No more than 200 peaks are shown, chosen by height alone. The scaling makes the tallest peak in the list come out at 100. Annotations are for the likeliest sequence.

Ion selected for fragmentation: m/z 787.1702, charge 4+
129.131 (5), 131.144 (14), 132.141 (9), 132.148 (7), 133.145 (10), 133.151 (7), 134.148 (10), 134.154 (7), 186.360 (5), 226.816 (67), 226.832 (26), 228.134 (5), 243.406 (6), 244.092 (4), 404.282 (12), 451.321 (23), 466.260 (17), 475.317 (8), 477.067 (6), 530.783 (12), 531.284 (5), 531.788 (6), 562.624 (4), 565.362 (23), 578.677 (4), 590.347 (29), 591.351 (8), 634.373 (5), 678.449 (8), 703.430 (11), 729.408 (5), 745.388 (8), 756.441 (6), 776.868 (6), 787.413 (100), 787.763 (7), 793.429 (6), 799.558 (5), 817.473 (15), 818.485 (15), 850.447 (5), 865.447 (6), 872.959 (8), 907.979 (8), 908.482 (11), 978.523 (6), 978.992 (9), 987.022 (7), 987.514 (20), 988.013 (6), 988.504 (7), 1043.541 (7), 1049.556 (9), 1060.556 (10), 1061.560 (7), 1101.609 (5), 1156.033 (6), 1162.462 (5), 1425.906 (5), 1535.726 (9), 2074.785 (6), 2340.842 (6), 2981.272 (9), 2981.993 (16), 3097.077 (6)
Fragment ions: 129.13 = reporter ion, 131.14 = reporter ion, 132.14 = reporter ion, 132.15 = reporter ion, 133.15 = reporter ion, 133.15 = reporter ion, 134.15 = reporter ion, 134.15 = reporter ion, 404.28 = b_1, 451.32 = y_1, 475.32 = b_2, 565.36 = y_2, 590.35 = b_3, 591.35 = b_3 isotope, 678.45 = y_3, 703.43 = b_4, 793.43 = y_11++, 817.47 = b_5, 907.98 = y_14++, 908.48 = y_14++ isotope, 987.02 = y_16++, 1060.56 = b_7, 1061.56 = b_7 isotope
Putative peptide: (tmtpro)-VADLNNEISAASAEQTTGIQQINK(tmtpro) and a sodium ion in place of a proton (+21.982 Da), position not fixed by the fragments [probable]
Observed mass: 3144.652 Da

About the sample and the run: Digestion: trypsin. The data come from Orbitrap Fusion Lumos.